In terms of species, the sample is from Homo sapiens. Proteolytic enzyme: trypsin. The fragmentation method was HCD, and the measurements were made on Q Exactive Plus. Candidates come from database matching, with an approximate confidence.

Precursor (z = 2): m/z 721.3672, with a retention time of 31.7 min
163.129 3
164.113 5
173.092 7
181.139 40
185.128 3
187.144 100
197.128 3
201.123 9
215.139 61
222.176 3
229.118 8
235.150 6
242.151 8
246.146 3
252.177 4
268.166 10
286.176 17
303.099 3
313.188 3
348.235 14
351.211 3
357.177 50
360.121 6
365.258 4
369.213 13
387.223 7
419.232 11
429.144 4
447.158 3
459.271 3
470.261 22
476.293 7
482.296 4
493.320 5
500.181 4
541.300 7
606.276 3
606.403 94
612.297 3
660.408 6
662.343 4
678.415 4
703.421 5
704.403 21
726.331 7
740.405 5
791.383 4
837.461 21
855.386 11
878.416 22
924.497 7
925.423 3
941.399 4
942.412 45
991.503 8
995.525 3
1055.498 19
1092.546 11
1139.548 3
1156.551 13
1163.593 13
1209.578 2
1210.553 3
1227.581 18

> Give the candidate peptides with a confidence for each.
TLATLSENNM[Oxidation]EAK[Label:2H(4)] 0.90

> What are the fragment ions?
173.092 -> int(AT), 185.128 -> int(LA), 187.144 -> a2, 197.128 -> b2-H2O, 201.123 -> int(LS), 215.139 -> b2, 222.176 -> y2, 268.166 -> b3-H2O, 286.176 -> b3, 369.213 -> b4-H2O, 387.223 -> b4, 482.296 -> b5-H2O, 612.297 -> y5, 662.343 -> y6-CH4SO, 726.331 -> y6, 791.383 -> y7-CH4SO, 855.386 -> y7, 878.416 -> y8-CH4SO, 942.412 -> y8, 991.503 -> y9-CH4SO, 1055.498 -> y9, 1092.546 -> y10-CH4SO, 1156.551 -> y10, 1209.578 -> y11-H2O, 1210.553 -> y11-NH3, 1227.581 -> y11

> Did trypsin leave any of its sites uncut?
Zero missed sites.

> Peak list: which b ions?
b2, b3 and b4.